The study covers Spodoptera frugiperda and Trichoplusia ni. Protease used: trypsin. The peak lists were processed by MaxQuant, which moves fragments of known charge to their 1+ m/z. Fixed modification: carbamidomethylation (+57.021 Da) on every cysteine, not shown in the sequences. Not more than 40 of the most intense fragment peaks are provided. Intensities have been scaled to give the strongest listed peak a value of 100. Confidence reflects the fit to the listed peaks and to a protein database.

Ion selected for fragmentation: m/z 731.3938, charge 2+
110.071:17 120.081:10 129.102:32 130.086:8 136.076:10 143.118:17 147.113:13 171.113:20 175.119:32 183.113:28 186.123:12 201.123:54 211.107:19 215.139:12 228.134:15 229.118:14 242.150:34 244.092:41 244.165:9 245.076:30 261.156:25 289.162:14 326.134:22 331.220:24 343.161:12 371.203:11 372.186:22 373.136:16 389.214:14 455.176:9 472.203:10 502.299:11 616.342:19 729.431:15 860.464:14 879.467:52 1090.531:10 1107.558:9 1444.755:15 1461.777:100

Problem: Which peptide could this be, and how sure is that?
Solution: GIAINFVTEADRR [99%]

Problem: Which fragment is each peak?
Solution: imm. F (120.081), a2 (143.118), b2 (171.113), y1 (175.119), b3 (242.150), y2 (331.220), b6 (616.342), y9-NH3 (1090.531), y9 (1107.558), parent (1461.777)

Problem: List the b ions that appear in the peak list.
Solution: b2, b3 and b6.